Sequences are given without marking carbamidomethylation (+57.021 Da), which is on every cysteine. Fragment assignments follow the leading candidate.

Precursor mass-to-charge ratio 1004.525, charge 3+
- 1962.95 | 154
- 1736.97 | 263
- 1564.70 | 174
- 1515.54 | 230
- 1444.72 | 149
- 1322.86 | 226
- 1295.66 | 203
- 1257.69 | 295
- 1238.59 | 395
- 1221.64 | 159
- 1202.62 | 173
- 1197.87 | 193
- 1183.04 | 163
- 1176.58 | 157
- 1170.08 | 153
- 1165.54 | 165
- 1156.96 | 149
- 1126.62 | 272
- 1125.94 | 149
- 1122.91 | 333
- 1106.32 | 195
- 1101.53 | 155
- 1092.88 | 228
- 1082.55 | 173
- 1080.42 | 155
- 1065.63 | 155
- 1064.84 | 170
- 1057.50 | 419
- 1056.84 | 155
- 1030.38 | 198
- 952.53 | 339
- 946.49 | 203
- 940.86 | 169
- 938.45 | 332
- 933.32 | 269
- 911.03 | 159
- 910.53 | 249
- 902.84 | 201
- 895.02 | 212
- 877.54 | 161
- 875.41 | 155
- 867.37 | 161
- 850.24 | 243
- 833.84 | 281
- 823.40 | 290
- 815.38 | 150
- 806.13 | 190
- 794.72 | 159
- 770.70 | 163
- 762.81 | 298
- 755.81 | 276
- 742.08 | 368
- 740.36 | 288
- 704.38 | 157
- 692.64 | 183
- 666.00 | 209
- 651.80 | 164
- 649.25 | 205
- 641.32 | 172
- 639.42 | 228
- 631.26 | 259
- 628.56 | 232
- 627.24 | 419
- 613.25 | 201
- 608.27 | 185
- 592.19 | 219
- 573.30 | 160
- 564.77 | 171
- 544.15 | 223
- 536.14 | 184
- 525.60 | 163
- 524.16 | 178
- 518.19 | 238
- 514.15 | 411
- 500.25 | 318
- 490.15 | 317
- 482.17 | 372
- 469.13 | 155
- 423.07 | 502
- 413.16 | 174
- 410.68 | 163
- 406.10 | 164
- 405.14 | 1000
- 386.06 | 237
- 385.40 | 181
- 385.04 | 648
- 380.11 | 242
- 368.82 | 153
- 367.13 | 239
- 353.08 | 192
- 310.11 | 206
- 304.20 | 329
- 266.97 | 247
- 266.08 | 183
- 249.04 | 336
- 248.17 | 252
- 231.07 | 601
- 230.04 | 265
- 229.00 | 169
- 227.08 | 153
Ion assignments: b4-H2O = 405.14, y3 = 385.04, y2-NH3 = 231.07, b4 = 423.07, y5 = 627.24, y4 = 514.15, y21²⁺ = 1238.59, b9²⁺ = 482.17, y8 = 952.53, y6 = 740.36, y2-H2O = 230.04, b6-H2O = 631.26, y2 = 248.17, y3-H2O = 367.13, b5-H2O = 518.19, b6 = 649.25, y24³⁺ or b9-NH3 = 946.49, y22²⁺ = 1295.66, b18²⁺ = 1030.38, b5 = 536.14, y18²⁺ = 1082.55, a11 = 1165.54, b4-H2O iso1 = 406.10, y10-H2O or b11-NH3 = 1176.58
Call: SSFTILLSNTETHEEKEILVLLEHQT
P(correct): 99%
Calculated monoisotopic mass: 3010.5499 Da; Backbone bonds with an ion: 11 of 25; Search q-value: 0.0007; Termini: one end was not made by the enzyme

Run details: Peptides were produced with trypsin as the protease. Tandem mass spectra were obtained by HCD. Fragment masses are of low resolution, good to about 0.5 m/z.